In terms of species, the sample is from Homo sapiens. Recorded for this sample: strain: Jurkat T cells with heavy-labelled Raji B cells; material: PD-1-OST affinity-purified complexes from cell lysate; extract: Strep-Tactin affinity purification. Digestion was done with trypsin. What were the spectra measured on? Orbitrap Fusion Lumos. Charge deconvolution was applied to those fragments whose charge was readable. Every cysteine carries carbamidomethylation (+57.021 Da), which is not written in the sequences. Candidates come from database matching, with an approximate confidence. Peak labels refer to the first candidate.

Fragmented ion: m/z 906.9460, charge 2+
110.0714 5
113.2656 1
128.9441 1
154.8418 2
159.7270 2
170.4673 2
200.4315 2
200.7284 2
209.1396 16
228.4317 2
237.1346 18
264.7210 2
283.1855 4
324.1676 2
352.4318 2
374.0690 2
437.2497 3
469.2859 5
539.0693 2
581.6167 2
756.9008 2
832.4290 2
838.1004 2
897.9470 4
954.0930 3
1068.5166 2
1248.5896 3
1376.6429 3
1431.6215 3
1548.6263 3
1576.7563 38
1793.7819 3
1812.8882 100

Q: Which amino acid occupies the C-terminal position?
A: K (lysine).

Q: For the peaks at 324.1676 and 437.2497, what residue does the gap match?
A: Delta = 113.0821; match: leucine or isoleucine (L/I) (residue mass 113.0841).

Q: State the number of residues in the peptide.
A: 17 residues.

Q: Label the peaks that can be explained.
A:
  1812.8882 precursor
  1576.7563 y15
  237.1346 b2
  209.1396 a2
  469.2859 y5
  110.0714 imm H
  283.1855 y3
  897.9470 precursor-H2O^2+
  1248.5896 y12
  437.2497 b4
  1376.6429 y13
  832.4290 y8
  324.1676 b3

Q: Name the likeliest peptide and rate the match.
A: {"HVSIQEAESYAESVGAK[Label:13C(6)15N(2)]": "very strong, 99%"}